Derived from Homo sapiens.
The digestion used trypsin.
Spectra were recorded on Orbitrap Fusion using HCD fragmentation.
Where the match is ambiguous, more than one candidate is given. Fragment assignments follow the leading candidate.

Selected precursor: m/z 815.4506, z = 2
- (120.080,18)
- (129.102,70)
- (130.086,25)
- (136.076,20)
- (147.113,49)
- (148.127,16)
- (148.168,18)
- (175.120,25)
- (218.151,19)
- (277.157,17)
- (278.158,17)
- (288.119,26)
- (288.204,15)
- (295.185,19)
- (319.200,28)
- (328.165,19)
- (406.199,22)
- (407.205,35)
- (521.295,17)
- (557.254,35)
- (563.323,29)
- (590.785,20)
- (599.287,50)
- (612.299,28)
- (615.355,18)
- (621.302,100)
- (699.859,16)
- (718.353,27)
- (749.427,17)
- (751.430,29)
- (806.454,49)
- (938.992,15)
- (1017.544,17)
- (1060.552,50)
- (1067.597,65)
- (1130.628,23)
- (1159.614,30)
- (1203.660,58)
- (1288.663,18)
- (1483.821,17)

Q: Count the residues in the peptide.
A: A total of 15 residues.

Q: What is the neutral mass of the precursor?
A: First m/z − 1.00728, then × 2: 1628.887 Da.

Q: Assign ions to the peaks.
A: [(147.113, "y1 +K"), (218.151, "y2 +A"), (319.200, "y3 +T"), (563.323, "y5 +PF"), (1130.628, "y10"), (615.355, "y11^2+ +V"), (288.119, "b3 +ESA"), (1067.597, "b10"), (129.102, "y1-18"), (130.086, "y1-17"), (1483.821, "y14-17"), (806.454, "p-18^2+"), (120.080, "imm F")]

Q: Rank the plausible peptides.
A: {"ESAIVSRPLNPFTAK": "98%"}

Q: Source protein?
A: Nitric oxide synthase-interacting protein (NOSIP, Q9Y314), residues 118 to 132.

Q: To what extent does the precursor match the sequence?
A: Compared with the calculated m/z (815.4516), the error amounts to -1.2 ppm.

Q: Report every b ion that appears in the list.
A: b3 and b10.

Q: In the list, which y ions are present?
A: y1, y2, y3, y5, y10 and y11.